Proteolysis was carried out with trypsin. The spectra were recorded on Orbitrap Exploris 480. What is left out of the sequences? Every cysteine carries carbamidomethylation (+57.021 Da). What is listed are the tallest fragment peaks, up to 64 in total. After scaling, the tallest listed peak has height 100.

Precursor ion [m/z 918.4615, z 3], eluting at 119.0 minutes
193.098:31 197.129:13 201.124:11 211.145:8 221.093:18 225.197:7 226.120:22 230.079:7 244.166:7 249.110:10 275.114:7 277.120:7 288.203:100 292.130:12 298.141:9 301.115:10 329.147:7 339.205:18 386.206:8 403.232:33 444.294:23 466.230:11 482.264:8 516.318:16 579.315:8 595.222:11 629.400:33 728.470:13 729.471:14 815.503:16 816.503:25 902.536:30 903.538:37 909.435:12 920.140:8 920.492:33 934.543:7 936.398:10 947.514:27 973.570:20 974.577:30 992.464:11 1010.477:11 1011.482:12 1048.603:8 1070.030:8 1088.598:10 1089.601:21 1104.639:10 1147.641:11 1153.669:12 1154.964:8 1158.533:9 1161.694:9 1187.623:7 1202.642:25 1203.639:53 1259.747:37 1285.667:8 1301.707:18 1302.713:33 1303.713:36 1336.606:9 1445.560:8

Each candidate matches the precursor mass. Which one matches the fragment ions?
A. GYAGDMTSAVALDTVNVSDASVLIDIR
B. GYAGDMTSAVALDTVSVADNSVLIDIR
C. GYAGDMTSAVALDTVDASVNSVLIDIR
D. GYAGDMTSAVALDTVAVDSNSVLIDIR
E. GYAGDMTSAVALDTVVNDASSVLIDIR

GYAGDMTSAVALDTVVNDASSVLIDIR, listed as E.

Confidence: 0.99
Peak identities: y2 (288.203) | y3 (403.232) | y5 (629.400) | a2 (193.098) | y8 (902.536) | y11 (1202.642) | y9 (973.570) | b2 (221.093) | y12 (1301.707) | y7 (815.503) | y4 (516.318) | y6 (728.470) | b3 (292.130) | b6 (595.222) | y10 (1088.598) | int(NDA) (301.115) | y3-NH3 (386.206) | int(VND) (329.147)